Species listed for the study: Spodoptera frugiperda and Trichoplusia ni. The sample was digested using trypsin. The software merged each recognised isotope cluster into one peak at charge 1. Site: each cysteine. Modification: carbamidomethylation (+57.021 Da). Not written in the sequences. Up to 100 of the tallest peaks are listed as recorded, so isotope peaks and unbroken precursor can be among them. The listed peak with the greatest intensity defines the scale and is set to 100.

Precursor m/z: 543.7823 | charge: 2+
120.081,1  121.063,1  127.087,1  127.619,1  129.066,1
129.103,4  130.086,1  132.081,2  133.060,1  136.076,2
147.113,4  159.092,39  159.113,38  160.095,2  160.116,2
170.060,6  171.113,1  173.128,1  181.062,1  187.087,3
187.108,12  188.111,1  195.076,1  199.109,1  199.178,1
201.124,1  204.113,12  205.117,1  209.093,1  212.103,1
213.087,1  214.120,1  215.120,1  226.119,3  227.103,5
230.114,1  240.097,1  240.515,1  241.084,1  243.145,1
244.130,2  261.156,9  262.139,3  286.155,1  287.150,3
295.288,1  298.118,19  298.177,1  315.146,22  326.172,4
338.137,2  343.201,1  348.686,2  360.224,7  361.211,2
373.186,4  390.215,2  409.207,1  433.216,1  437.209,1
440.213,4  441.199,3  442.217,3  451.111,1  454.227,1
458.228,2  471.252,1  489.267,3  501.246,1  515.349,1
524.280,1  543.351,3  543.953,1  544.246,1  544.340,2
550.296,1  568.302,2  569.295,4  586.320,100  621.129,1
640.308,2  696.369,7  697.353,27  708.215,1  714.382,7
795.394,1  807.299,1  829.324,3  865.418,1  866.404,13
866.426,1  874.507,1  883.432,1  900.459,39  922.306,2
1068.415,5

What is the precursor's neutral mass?
The m/z less the proton mass (1.00728), all multiplied by 2, is 1085.550 Da.

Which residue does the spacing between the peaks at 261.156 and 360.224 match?
The gap is 99.068, which matches valine (V), residue mass 99.068.

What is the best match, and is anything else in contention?
1) SVWQPEVNK | 99%

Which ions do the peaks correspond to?
y1+ (147.113); y2+ (261.156); y3+ (360.224); y4+ (489.267); y5+ (586.320); y6+ (714.382); y7+ (900.459); b2+ (187.108); b3+ (373.186); b4+ (501.246); y1-H2O+ (129.103); y1-NH3+ (130.086); y2-H2O+ (243.145); y2-NH3+ (244.130); y3-NH3+ (343.201); y4-H2O+ (471.252); y5-NH3+ (569.295); y6-H2O+ (696.369); y6-NH3+ (697.353); y6-H2O++ (348.686); y7-NH3+ (883.432); y7-NH3++ (442.217); a2+ (159.113); int PE-CO (199.109); int PE-H2O (209.093); int VN (214.120); int QP (226.119); int PE (227.103); int VW (286.155); int WQ-CO (287.150); int WQ (315.146); int PEV (326.172); int PEVN (440.213); int QPEV (454.227); W immonium (159.092); W immonium 13C (160.095); a2+ 13C (160.116); b2+ 13C (188.111)